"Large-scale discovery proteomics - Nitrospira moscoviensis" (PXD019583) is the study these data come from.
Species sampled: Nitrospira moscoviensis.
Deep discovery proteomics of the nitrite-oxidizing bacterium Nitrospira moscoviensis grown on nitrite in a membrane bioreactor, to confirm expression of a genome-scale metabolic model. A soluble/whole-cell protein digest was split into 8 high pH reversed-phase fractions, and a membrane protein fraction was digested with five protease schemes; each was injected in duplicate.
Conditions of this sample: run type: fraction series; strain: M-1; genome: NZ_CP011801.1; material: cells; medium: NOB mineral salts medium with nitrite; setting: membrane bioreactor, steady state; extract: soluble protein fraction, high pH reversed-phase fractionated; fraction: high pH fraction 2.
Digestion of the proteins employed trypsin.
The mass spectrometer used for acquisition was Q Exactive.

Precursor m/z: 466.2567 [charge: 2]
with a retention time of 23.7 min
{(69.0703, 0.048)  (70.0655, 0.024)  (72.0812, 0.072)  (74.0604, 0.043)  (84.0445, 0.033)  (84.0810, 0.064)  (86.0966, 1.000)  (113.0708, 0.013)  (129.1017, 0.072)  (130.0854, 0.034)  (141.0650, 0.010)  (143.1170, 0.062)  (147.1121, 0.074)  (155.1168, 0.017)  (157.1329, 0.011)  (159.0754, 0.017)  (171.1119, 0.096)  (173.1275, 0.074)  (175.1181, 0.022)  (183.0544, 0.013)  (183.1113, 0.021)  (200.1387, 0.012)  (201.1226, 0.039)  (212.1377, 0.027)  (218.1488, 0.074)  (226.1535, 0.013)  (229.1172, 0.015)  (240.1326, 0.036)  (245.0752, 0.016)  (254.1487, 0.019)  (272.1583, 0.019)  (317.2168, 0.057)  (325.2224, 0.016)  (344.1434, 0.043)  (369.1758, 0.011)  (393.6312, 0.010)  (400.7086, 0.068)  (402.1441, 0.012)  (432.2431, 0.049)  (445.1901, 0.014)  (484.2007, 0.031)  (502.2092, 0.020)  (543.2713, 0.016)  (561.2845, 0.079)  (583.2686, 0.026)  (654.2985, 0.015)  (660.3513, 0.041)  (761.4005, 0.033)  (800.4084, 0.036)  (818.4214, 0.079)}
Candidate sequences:
1. IGTVEDVAK (firm)
Chemical formula: C40H70N10O15
Theoretical neutral mass: 930.5022 Da
Mass error: -3.6 ppm
Share of listed intensity explained: 83%
Bonds covered: 8 of 8
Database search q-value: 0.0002
Protein match: Putative 3-oxoacyl-(Acyl-carrier-protein) reductase (NITMOv2_4239, A0A0K2GI21)
Order taken from the database: none
Ion assignments: Imm-V (72.08); Imm-T (74.06); Imm-E-H2O (84.04); Imm-K-NH3 (84.08); Imm-L/I (86.10); y1-H2O (129.10); y1-NH3 (130.09); int. GT-H2O (141.07); a2 (143.12); y1 (147.11); int. GT (159.08); b2 (171.11); y2-H2O (200.14); y2-NH3 (201.12); y2 (218.15); int. VE (229.12); int. ED (245.08); b3-H2O (254.15); b3 (272.16); y3 (317.22); int. VED (344.14); y8-H2O^2 (400.71); y4 (432.24); int. TVED (445.19); y5-H2O (543.27); y5 (561.28); y6 (660.35); y7 (761.40); y8-H2O (800.41); y8 (818.42)